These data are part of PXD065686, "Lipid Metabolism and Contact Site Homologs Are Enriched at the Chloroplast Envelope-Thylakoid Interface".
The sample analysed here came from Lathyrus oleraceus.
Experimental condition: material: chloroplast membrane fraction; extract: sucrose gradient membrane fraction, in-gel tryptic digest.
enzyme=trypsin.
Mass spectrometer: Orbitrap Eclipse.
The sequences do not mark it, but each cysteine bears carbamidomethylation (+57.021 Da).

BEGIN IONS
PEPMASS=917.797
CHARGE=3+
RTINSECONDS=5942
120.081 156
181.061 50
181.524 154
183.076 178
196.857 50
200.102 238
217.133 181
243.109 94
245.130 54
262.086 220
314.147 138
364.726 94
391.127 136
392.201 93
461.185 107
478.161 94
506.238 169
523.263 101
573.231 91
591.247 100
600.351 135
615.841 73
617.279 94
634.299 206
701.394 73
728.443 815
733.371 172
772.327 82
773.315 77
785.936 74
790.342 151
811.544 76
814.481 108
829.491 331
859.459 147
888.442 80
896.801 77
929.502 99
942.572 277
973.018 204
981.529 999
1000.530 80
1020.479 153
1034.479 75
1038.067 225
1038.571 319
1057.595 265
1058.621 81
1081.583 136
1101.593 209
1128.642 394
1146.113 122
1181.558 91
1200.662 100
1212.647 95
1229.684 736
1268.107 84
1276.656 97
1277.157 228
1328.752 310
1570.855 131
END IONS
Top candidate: AQNM(ox)ESLPFFNQVTADLTPLNTRK (0.99)
Monoisotopic mass: 2750.3698 Da
Intensity explained: 80%
Bond coverage: 15 of 23
Source protein: Plastid-lipid-associated protein 4 (KIW84_015819, A0A9D5BRU4)
Species: Pisum sativum
Neutral mass: 2750.369 Da
Order taken from the database: A1-Q2, P8-F9, N11-Q12, P19-K24
Peaks accounted for:
F immonium 120.081
b2-NH3 183.076
b2 200.102
internal PF-CO 217.133
internal QN 243.109
internal PF 245.130
internal NM(ox) 262.086
b3 314.147
y6(2+) 364.726
internal NM(ox)E 391.127
internal PFF 392.201
b4 461.185
internal NM(ox)ES 478.161
internal PFFN 506.238
internal PFFNQ 634.299
y6 728.443
internal PFFNQV 733.371
b7-H2O 772.327
b7-NH3 773.315
y14(2+) 785.936
b7 790.342
y7 829.491
y15(2+) 859.459
y8 942.572
y17-NH3(2+) 973.018
y17(2+) 981.529
b9 1034.479
y18(2+) 1038.067
y18(2+) 13C 1038.571
y9 1057.595
y19(2+) 1081.583
y10 1128.642
y20(2+) 1146.113
y11-NH3 1212.647
y11 1229.684
y22(2+) 1276.656
y22(2+) 13C 1277.157
y12 1328.752
y14 1570.855